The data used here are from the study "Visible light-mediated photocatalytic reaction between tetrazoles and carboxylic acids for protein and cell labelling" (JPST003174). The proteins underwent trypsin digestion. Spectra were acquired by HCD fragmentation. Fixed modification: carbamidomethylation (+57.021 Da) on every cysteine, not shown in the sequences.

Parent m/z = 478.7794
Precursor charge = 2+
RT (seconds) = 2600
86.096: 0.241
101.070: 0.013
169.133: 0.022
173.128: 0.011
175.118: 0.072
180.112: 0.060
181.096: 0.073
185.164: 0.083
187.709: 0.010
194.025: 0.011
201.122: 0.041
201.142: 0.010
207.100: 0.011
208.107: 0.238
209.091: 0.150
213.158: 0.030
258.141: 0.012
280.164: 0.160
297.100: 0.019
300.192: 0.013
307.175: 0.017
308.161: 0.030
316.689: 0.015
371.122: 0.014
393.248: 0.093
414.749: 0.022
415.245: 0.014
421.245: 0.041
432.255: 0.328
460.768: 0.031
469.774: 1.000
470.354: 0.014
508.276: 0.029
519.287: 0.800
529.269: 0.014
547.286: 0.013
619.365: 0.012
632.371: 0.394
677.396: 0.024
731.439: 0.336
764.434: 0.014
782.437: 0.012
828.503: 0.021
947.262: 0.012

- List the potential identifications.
  QPVLSGLSR, firm, 99%

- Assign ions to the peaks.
  prec-H2O++ at 469.774, y5 at 519.287, y6 at 632.371, y7 at 731.439, y4 at 432.255, Imm-L/I at 86.096, b2-H2O at 208.107, b2-NH3 at 209.091, int. VL-CO at 185.164, y1 at 175.118, b4-NH3 at 421.245, int. LS at 201.122, b3-NH3 at 308.161, int. VL at 213.158, b5-NH3 at 508.276, b7-H2O at 677.396, y8++ at 414.749, b3-H2O at 307.175, y6++ at 316.689, b8-H2O at 764.434, int. VLS at 300.192, a1 at 101.070, b8 at 782.437, int. LS-CO at 173.128

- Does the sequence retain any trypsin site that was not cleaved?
  No, none.

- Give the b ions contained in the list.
  b8.

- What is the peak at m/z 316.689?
  The ion y6++ accounts for m/z 316.689: the last 6 residues (LSGLSR), charge 2+.

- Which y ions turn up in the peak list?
  y1, y4, y5, y6, y7 and y8.